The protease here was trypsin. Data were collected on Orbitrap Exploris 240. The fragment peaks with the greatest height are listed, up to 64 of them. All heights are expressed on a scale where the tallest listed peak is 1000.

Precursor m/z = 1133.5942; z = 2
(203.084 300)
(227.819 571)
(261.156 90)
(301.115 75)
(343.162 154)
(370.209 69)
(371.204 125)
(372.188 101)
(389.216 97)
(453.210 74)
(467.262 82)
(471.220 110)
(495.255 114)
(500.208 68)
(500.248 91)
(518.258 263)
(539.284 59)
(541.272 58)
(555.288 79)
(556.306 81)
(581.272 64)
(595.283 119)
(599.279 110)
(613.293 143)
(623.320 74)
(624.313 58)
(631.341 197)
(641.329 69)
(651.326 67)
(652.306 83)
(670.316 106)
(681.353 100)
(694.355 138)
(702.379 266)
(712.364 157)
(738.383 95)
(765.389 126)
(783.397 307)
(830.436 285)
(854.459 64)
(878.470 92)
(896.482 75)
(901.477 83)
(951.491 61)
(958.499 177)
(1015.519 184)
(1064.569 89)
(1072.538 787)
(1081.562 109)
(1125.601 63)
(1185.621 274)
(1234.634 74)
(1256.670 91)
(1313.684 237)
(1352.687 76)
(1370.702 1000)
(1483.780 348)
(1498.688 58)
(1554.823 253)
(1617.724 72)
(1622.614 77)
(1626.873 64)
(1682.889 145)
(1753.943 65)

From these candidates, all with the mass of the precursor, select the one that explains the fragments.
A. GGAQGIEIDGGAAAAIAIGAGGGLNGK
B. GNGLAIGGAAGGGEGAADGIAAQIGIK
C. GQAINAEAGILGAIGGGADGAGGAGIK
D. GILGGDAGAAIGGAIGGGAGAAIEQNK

D
A count of matched b and y ions gives 2 for A, 3 for B, 2 for C and 23 for D.

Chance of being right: 99%
Peak identities: 261.156 = y2; 389.216 = y3; 518.258 = y4; 631.341 = y5; 702.379 = y6; 830.436 = y8; 901.477 = y9; 958.499 = y10; 1015.519 = y11; 1072.538 = y12; 1185.621 = y13; 1256.670 = y14; 1313.684 = y15; 1370.702 = y16; 1483.780 = y17; 1554.823 = y18; 1682.889 = y20; 1753.943 = y21; 641.329 = b8; 712.364 = b9; 783.397 = b10; 896.482 = b11; 1081.562 = b14; 371.204 = y3-H2O; 372.188 = y3-NH3; 500.248 = y4-H2O; 1352.687 = y16-H2O; 495.255 = b6-H2O; 623.320 = b8-H2O; 694.355 = b9-H2O; 765.389 = b10-H2O; 878.470 = b11-H2O; 301.115 = GGDA internal; 343.162 = LGGD internal